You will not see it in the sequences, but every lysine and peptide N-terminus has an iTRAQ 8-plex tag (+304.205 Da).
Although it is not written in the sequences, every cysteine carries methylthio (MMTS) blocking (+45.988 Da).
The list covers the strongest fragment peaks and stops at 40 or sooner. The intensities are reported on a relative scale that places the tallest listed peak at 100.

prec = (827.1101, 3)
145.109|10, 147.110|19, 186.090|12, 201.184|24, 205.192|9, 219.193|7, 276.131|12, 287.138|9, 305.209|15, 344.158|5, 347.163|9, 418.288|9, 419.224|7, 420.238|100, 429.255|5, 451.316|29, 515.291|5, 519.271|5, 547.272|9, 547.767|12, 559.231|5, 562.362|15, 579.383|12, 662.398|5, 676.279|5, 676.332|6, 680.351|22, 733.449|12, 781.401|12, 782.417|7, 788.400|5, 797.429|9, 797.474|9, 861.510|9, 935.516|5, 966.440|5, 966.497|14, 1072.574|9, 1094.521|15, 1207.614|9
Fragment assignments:
451.316,y1
579.383,y2
1072.574,y6
420.238,b1
680.351,b3
781.401,b4
1094.521,b7
1207.614,b8
733.449,y4-CH4SO
861.510,y5-CH4SO
276.131,internal FQ
305.209,cleaved tag
Match: DPYTGQQISLFQAM(ox)QK [firm, 99%]
Mods: oxidation on M14; Chemical formula: C96[13C]14H175N27[15N]2O33S; Calculated monoisotopic mass: 2478.3038 Da; Intensity explained: 51%; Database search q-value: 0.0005; Precursor neutral mass: 2478.308 Da; Residues whose order the peaks leave open: P2-Y3, G5-Q7, S9-L10, F11-M14

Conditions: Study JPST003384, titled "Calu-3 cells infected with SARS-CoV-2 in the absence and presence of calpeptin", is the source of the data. The analysed material came from Homo sapiens. Recorded for this sample: strain: Calu-3; material: cells. Peptides were produced with trypsin as the protease. For these measurements the instrument was TripleTOF 5600.